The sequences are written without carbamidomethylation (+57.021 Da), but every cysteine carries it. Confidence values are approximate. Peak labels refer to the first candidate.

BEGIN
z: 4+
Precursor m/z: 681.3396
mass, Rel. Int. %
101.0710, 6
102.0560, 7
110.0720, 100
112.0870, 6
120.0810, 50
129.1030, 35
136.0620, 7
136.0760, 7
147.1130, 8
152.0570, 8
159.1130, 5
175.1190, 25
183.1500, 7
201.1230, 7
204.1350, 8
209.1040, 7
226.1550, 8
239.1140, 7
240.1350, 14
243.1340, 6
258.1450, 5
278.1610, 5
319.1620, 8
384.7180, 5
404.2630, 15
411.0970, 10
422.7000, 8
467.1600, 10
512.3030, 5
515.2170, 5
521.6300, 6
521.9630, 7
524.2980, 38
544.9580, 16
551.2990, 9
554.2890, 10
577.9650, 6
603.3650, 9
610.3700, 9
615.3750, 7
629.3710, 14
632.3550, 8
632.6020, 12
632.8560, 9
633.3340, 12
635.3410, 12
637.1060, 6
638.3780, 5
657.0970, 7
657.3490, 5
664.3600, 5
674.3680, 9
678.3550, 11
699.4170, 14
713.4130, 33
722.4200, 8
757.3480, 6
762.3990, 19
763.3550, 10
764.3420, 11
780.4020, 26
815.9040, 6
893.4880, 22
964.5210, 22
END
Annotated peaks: y1 (175.12); y3 (404.26); y5 (633.33); y6 (780.40); y7 (893.49); y8 (964.52); y9^2+ (551.30); y11^2+ (635.34); y6-H2O (762.40); b7-H3PO4^2+ (384.72); b12-H3PO4^2+ (678.36); int(AH) (209.10); int(AAP) (240.14); imm H (110.07); imm R-NH3 (112.09); imm F (120.08)
Proposed peptide: RFAAPS(+79.97)RPLS(+79.97)PLPAHALFNDKTR, probability 90%
Modifications: phosphorylation on S6 and phosphorylation on S10; Mass error: -0.5 ppm; Intensity explained: 44%; Backbone bonds with an ion: 8 of 22

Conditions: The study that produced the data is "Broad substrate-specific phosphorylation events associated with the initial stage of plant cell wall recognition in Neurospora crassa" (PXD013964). The analysed material came from Neurospora crassa. Recorded for this sample: strain: FGSC 2489; genotype: wild type; medium: Vogel's salts, pre-grown on 2% sucrose; treatment: D-xylose; dose: 2 mM; time: 2 minute; extract: IMAC phosphopeptide enrichment. Protease used: trypsin. Data were collected on Q Exactive.